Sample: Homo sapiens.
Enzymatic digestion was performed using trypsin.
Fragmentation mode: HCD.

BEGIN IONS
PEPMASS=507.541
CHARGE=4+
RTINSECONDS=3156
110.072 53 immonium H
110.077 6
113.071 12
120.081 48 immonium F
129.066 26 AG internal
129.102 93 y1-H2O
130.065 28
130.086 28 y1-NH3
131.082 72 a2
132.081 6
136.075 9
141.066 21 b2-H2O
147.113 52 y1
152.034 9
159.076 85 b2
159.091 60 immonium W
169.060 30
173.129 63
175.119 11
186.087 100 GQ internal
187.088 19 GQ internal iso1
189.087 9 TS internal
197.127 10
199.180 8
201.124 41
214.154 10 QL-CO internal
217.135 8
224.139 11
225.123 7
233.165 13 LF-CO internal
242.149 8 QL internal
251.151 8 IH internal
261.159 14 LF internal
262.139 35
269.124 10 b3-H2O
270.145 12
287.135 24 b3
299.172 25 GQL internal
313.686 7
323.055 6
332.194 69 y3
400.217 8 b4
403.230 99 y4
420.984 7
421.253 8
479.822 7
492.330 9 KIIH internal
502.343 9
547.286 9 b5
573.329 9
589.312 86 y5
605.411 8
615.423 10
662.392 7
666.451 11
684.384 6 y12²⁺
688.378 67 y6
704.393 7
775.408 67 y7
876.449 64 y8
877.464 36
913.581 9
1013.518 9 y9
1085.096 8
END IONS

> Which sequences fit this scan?
1) TGQLFLKIIHTSVWAGQK, 0.99

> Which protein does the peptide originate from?
Pre-mRNA-processing-splicing factor 8 (PRPF8, Q6P2Q9), residues 1814 to 1831.

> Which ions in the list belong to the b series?
b2, b3, b4 and b5.